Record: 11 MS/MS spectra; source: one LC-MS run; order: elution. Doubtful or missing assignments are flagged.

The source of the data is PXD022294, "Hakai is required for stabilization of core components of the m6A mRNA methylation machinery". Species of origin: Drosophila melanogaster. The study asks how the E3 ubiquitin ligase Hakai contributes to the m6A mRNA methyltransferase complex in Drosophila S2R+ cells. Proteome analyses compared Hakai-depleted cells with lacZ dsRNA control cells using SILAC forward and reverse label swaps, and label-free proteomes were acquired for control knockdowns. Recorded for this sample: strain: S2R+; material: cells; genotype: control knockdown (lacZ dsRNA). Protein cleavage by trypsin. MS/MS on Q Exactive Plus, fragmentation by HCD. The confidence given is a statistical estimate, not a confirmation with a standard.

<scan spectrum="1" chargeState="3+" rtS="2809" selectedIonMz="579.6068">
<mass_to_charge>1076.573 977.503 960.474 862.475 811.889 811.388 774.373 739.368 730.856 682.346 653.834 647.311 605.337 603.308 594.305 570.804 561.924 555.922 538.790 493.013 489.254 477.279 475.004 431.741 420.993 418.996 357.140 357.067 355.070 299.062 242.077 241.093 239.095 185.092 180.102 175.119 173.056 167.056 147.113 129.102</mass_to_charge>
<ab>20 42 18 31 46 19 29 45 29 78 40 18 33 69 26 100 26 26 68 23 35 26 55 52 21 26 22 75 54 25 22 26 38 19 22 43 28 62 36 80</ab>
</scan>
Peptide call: N(+0.98)GSNGTEVDGSLQSSKR
Certainty: strong
Next best: none
Intensity explained: 48%
Ions assigned: 682.35 -> y13++, 603.31 -> y11++, 538.79 -> y10++, 431.74 -> y8++, 739.37 -> y14++, 175.12 -> y1+, 977.50 -> y9+, 653.83 -> y12++, 489.25 -> y9++, 605.34 -> y5+, 862.48 -> y8+, 774.37 -> y15-NH3++, 730.86 -> y14-NH3++, 173.06 -> b2+, 477.28 -> y4+, 594.31 -> y11-H2O++, 242.08 -> b3-H2O+, 1076.57 -> y10+, 811.39 -> y16++, 960.47 -> y9-NH3+

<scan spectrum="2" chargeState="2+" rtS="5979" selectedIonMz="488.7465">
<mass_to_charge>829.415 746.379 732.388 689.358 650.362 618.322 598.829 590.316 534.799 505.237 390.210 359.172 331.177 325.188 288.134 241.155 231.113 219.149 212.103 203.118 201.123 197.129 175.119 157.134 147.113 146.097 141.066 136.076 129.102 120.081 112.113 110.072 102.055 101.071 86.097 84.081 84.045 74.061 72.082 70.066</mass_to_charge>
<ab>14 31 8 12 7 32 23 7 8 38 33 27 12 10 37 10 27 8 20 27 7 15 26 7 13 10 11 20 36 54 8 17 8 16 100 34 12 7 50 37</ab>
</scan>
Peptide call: (+26.02)-FGGALDGSAR
Certainty: weak
Next best: none
Ions assigned: 86.10 -> Imm-L/I, 120.08 -> Imm-F, 505.24 -> y5+, 288.13 -> b3+, 390.21 -> y4+, 618.32 -> y6+, 746.38 -> y8+, 203.12 -> a2+, 359.17 -> b4+, 231.11 -> b2+, 175.12 -> y1+, 331.18 -> a4+, 689.36 -> y7+, 146.10 -> a1+

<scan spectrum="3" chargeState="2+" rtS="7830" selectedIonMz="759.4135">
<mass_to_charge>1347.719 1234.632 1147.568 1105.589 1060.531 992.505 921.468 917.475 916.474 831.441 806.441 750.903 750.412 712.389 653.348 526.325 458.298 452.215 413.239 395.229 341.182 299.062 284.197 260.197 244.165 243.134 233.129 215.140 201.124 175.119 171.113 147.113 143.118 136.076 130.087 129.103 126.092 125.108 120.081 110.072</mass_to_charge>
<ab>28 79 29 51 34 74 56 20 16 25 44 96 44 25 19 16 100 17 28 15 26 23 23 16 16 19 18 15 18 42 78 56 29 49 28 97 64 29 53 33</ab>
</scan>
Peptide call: (+42.01)-KLELADGYQPTLK
Certainty: strong
Next best: none
Intensity explained: 71%
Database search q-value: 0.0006
Ions assigned: 458.30 -> y4+, 129.10 -> y1-H2O+, 750.90 -> precursor-NH3++, 1234.63 -> y11+, 171.11 -> b1+, 992.51 -> y9+, 147.11 -> y1+, 921.47 -> y8+, 1105.59 -> y10+, 136.08 -> Imm-Y, 750.41 -> precursor-H2O++, 806.44 -> y7+, 1060.53 -> b9+, 143.12 -> a1+, 413.24 -> b3+, 1347.72 -> y12+, 130.09 -> y1-NH3+, 712.39 -> b6+, 284.20 -> b2+, 243.13 -> int(LE), 526.33 -> b4+, 260.20 -> y2+, 215.14 -> int(TL), 395.23 -> b3-H2O+

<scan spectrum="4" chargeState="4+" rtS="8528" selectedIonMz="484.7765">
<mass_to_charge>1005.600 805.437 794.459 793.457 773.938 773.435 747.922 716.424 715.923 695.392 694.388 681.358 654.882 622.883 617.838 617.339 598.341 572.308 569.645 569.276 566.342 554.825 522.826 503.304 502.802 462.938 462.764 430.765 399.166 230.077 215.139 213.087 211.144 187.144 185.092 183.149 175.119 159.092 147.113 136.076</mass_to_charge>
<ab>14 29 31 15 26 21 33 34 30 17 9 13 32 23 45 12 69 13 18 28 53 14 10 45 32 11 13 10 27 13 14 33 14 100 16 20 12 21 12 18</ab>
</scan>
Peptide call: VKPDWISAIHVLRPM(+15.99)R isolated at M+2
Certainty: strong
Next best: none
Intensity explained: 49%
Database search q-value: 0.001
Ions assigned: 598.34 -> y10++, 566.34 -> y10-CH4SO++, 716.42 -> y12-CH4SO++ isotope, 747.92 -> y12++, 654.88 -> y11++, 715.92 -> y12-CH4SO++, 805.44 -> y13++, 399.17 -> int(PDW), 773.94 -> y13-CH4SO++ isotope, 622.88 -> y11-CH4SO++, 159.09 -> Imm-W, 773.44 -> y13-CH4SO++, 569.65 -> y14+++, 554.83 -> y9++, 211.14 -> b2-NH3+, 462.76 -> y7++, 175.12 -> y1+, 522.83 -> y9-CH4SO++, 430.77 -> y7-CH4SO++

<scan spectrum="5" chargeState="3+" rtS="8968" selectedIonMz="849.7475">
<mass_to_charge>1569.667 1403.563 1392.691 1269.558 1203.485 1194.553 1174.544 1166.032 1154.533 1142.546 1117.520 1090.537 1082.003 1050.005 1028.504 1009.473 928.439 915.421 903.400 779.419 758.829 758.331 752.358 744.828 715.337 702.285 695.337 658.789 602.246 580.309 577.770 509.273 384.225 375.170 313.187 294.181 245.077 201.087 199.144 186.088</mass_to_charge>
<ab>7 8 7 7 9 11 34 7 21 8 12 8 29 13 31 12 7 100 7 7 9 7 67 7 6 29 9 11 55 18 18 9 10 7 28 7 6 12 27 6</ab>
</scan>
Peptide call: VVNAPIFHVNADDPEAVM(+15.99)HVC(+125.05)K isolated at M+1
Certainty: strong
Next best: none
Intensity explained: 38%
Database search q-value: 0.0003
Ions assigned: 1174.54 -> y20++, 1082.00 -> y18++, 313.19 -> b3+, 199.14 -> b2+, 1154.53 -> y9+, 577.77 -> y9++, 1050.01 -> y18-CH4SO++, 1117.52 -> y19++, 384.23 -> b4+, 1142.55 -> y20-CH4SO++, 1090.54 -> y9-CH4SO+, 375.17 -> y2+, 1392.69 -> b13+, 1269.56 -> y10+, 903.40 -> y15++, 758.33 -> y5+, 928.44 -> y7+, 1569.67 -> y13+, 1166.03 -> y20-NH3++

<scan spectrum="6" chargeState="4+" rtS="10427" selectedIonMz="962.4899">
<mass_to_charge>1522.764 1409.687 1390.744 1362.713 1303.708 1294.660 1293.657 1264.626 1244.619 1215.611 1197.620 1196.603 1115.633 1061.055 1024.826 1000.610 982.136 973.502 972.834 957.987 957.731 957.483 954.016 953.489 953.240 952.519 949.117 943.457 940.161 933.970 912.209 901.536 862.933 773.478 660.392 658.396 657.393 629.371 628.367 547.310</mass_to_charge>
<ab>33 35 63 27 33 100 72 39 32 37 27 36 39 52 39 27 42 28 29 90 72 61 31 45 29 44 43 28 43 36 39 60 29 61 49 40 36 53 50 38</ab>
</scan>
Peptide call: LSGSQDLLDHKEQSSVSETDKGISSTDVQLLSEALK isolated at M+2
Certainty: strong
Next best: none
Intensity explained: 54%
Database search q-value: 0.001
Ions assigned: 957.99 -> precursor-NH3++++ isotope, 957.73 -> precursor-NH3++++, 1390.74 -> y13+, 957.48 -> precursor-H2O++++, 773.48 -> y7+, 901.54 -> y8+, 1061.06 -> y20++, 660.39 -> y6+, 949.12 -> b27+++, 982.14 -> b28+++, 1024.83 -> b29+++, 1115.63 -> y10+, 547.31 -> y5+, 1215.61 -> y34+++, 1196.60 -> y33+++, 1303.71 -> y12+, 1244.62 -> y35+++, 972.83 -> y27+++, 862.93 -> b16++, 1197.62 -> y23++, 1000.61 -> y9+

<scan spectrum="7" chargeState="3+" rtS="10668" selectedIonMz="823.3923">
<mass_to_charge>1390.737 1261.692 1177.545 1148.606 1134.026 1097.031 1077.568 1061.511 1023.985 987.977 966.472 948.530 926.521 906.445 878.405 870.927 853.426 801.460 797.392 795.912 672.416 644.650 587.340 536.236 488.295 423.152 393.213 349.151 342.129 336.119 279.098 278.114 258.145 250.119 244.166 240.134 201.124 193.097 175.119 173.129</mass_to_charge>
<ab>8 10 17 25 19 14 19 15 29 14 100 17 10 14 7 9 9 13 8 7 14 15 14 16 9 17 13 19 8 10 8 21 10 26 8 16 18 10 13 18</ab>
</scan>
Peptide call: LSGYDPEDAEELAEFEALNAKR isolated at M+1
Certainty: very strong
Next best: none
Intensity explained: 67%
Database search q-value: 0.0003
Ions assigned: 966.47 -> y17++, 1023.99 -> y18++, 1148.61 -> y10+, 1134.03 -> y20++, 1077.57 -> y9+, 173.13 -> a2+, 201.12 -> b2+, 423.15 -> int(SGYD), 948.53 -> y8+, 1177.55 -> y21++, 536.24 -> b5+, 240.13 -> b3-H2O+, 672.42 -> y6+, 801.46 -> y7+, 175.12 -> y1+, 258.15 -> b3+, 1261.69 -> y11+, 336.12 -> int(GYD), 488.30 -> y4+, 853.43 -> y15++, 342.13 -> int(DPE), 1390.74 -> y12+, 279.10 -> int(YD), 795.91 -> y14++

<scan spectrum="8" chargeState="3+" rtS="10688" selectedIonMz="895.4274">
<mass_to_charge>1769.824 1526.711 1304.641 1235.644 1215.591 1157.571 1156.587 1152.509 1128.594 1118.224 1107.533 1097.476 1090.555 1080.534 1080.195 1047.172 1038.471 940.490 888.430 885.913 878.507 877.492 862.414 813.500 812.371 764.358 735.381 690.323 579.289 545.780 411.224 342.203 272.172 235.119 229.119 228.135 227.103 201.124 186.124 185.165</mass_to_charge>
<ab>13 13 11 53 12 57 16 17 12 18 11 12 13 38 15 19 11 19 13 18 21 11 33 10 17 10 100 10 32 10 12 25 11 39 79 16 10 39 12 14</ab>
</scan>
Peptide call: NDVC(+125.05)RVPENINFPAEEEN(+0.98)VLQK isolated at M+1
Certainty: weak
Next best: NDVC(+125.05)RVPENINFPAEEENVLQ(+0.98)K isolated at M+1 (very weak)
Ions assigned (best match): 1157.57 -> y10+, 579.29 -> y10++, 812.37 -> b6+, 1152.51 -> b9+, 1526.71 -> b12+, 1038.47 -> b8+, 1304.64 -> y11+, 690.32 -> b11++

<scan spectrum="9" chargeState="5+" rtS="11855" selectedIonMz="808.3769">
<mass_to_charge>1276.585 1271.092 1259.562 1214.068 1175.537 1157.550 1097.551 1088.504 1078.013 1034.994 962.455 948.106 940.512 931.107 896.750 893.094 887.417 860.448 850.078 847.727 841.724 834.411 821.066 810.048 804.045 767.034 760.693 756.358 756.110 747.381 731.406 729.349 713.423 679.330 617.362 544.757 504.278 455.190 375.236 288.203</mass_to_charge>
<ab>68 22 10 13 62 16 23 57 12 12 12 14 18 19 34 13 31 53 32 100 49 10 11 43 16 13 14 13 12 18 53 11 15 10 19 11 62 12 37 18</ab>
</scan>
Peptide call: ETNQLESVHHPFTLPHSDDLENFATSC(+125.05)ENLESIR isolated at M+3
Certainty: strong
Next best: none
Intensity explained: 59%
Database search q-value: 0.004
Ions assigned: 847.73 -> b22+++, 1276.59 -> y10+, 504.28 -> y4+, 1175.54 -> b10+, 1088.50 -> y8+, 731.41 -> y6+, 860.45 -> y7+, 375.24 -> y3+, 896.75 -> b23+++, 1271.09 -> b22++, 617.36 -> y5+, 288.20 -> y2+, 1214.07 -> b21++, 455.19 -> b4-H2O+, 544.76 -> y8++, 1259.56 -> y10-NH3+

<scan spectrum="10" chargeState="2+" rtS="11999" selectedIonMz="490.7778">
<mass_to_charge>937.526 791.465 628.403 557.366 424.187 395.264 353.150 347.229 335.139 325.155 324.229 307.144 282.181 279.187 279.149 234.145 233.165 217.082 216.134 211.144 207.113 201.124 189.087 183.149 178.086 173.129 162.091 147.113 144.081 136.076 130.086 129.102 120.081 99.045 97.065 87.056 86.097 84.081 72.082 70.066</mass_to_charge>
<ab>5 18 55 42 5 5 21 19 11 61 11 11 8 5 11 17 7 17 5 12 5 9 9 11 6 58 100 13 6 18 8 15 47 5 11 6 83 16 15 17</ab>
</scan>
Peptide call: (+42.01)-FYAPILSK
Certainty: moderate
Next best: none
Ions assigned: 162.09 -> a1+, 86.10 -> Imm-L/I, 325.16 -> a2+, 173.13 -> int(LS-CO), 628.40 -> y6+, 120.08 -> Imm-F, 557.37 -> y5+, 353.15 -> b2+, 347.23 -> y3+, 136.08 -> Imm-Y, 791.47 -> y7+, 234.15 -> y2+, 70.07 -> Imm-P, 84.08 -> Imm-K-NH3, 129.10 -> y1-H2O+, 147.11 -> y1+, 211.14 -> int(PI), 335.14 -> b2-H2O+, 324.23 -> int(PIL), 183.15 -> int(PI-CO), 201.12 -> int(LS), 282.18 -> int(API), 130.09 -> y1-NH3+, 395.26 -> int(APIL), 279.19 -> y5++, 424.19 -> b3+, 216.13 -> y2-H2O+

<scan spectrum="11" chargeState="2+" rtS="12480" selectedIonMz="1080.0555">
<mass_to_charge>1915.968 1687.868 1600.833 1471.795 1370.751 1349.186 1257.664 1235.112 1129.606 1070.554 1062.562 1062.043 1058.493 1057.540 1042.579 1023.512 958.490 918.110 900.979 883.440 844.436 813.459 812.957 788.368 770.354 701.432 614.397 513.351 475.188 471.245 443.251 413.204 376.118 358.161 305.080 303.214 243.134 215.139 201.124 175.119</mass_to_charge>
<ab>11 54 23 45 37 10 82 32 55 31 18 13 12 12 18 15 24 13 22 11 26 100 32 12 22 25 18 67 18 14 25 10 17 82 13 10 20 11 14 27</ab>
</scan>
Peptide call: LEDISETIQSC(+125.05)LSTPLRK isolated at M+1
Certainty: very strong
Next best: none
Intensity explained: 69%
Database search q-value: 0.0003
Ions assigned: 1257.66 -> y10+, 358.16 -> b3+, 513.35 -> y4+, 1129.61 -> y9+, 1687.87 -> y14+, 1471.80 -> y12+, 1370.75 -> y11+, 1070.55 -> precursor-H2O++, 844.44 -> y14++, 701.43 -> y6+, 443.25 -> a4+, 958.49 -> y16++, 1600.83 -> y13+, 770.35 -> b7-H2O+, 900.98 -> y15++, 243.13 -> b2+, 614.40 -> y5+, 1042.58 -> y8+, 471.25 -> b4+, 201.12 -> int(IS), 788.37 -> b7+, 883.44 -> b8-H2O+, 1915.97 -> y16+, 215.14 -> a2+, 303.21 -> y2+